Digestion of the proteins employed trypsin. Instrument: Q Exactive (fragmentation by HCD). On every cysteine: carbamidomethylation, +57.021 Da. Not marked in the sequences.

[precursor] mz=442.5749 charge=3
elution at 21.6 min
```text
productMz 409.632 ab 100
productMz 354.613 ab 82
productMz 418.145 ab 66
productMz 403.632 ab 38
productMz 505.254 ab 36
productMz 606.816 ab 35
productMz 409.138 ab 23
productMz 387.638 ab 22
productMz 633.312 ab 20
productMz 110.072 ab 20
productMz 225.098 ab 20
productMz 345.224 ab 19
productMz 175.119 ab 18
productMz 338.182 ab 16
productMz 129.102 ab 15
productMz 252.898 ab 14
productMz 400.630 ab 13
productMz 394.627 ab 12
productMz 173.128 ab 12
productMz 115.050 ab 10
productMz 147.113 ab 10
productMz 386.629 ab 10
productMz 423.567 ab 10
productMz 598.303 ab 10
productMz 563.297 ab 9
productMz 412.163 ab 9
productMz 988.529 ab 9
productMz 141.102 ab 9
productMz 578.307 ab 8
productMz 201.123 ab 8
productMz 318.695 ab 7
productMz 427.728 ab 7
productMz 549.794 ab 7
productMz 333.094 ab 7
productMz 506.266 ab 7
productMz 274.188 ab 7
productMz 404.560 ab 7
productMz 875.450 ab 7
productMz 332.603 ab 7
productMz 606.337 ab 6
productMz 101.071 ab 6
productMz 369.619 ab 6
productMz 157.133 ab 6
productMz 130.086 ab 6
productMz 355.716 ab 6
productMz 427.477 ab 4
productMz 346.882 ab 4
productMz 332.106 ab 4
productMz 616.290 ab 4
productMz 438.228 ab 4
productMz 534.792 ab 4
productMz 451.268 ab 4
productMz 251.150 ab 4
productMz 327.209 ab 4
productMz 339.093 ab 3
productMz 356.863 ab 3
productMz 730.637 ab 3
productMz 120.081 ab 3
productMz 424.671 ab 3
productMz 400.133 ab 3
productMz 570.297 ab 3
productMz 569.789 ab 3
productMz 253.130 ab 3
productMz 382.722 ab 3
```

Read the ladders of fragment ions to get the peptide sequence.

Precursor neutral mass is 1324.703 Da (m/z 442.5749, charge state 3+).

Start at 19.018 (water plus a proton) and follow the y series from the C-terminus:
y1 175.119: +156.101 = R
y2 274.188: +99.069 = V
y3 345.224: +71.036 = A
y4 505.254: +160.030 = C(+57.02)
y5 633.312: +128.058 = Q
y 875.450: +242.138 = a gap (could be E + L/I, or K + N, in either order)
y 988.529: +113.079 = L/I
Remaining mass between the last y ion and MH+: 337.18 = residues not identified by this step

Start at 1.007 (a proton) and follow the b series from the N-terminus:
b2 201.123: +200.116 = a gap (could be L/I + S, or T + V, in either order)
b3 338.182: +137.059 = H
b4 451.268: +113.086 = L/I

Partial sequence: [200.116 Da]HL[242.138 Da]QCAVR. Read L as L or I.

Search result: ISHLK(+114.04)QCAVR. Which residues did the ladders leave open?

200.116 = IS (calculated 200.116)
242.138 = K(+114.04) (calculated 242.138)
Its calculated mass is 1324.703 Da, and the precursor gives 1324.703.

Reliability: 99%
Peak labels: 101.071 (imm Q), 110.072 (imm H), 173.128 (a2), 175.119 (y1), 201.123 (b2), 253.130 (y4++), 274.188 (y2), 338.182 (b3), 345.224 (y3), 438.228 (y6++), 451.268 (b4), 505.254 (y4), 563.297 (y8++), 598.303 (y9-NH3++), 606.816 (y9++), 616.290 (y5-NH3), 633.312 (y5), 875.450 (y6), 988.529 (y7)